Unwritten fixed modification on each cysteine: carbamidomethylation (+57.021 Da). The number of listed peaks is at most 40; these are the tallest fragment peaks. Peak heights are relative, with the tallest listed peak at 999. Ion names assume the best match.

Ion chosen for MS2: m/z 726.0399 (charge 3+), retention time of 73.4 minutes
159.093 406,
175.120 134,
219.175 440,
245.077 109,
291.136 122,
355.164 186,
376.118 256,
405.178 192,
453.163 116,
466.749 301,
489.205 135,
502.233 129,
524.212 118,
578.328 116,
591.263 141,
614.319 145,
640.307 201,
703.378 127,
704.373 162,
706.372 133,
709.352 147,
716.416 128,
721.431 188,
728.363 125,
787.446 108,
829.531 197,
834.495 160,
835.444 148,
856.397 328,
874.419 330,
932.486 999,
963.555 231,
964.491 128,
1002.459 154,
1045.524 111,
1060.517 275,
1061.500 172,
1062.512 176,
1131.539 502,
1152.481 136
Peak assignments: y5 578.33; y7 835.44; y8 932.49; y8++ 466.75; b5 640.31; b7 874.42; b8 1060.52; b9 1131.54; b6-H2O++ 355.16; b7-H2O 856.40; internal EQF 405.18; internal PEQF 502.23; Imm-W 159.09
What it could be: {"(fo)-FLVHDSFWALPEQFLGNK": "unlikely"}
Measured neutral mass: 2175.098 Da

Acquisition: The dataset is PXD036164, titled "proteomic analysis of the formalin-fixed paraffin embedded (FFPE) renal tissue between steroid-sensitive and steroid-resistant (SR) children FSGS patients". Biological source: Homo sapiens. Recorded for this sample: material: kidney biopsy, formalin-fixed paraffin-embedded; clinical group: focal segmental glomerulosclerosis (children). The enzyme used for digestion was trypsin. Acquisition details: instrument Q Exactive HF, fragmentation HCD.